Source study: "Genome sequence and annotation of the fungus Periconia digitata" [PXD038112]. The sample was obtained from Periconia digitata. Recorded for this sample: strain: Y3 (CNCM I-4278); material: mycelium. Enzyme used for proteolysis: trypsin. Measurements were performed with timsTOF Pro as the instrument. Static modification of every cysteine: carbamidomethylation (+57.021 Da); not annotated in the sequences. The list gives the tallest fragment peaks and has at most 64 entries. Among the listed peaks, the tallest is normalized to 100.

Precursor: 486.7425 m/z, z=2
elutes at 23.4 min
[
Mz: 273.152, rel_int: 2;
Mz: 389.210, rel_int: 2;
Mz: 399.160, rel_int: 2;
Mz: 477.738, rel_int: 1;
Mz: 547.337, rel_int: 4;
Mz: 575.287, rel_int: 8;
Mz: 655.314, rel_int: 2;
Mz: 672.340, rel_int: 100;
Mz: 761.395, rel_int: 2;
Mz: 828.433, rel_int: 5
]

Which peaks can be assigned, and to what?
{"389.210": "y(3)", "575.287": "y(4)", "672.340": "y(5)", "828.433": "y(7)", "655.314": "y(5)-NH3", "477.738": "precursor-H2O(2+)"}

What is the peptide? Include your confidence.
GSGVPWDVR
Confidence: very strong

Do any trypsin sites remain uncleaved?
None were missed.

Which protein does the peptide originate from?
NADH-quinone oxidoreductase subunit D domain-containing protein (PDIGIT_LOCUS1800, A0A9W4XQC2), residues 382 to 390.

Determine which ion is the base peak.
The peak at m/z 672.340 is the ion y(5), which here means the last 5 residues (PWDVR), charge 1+.

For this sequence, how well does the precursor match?
The theoretical m/z is 486.7485, which gives an error of -12.4 ppm.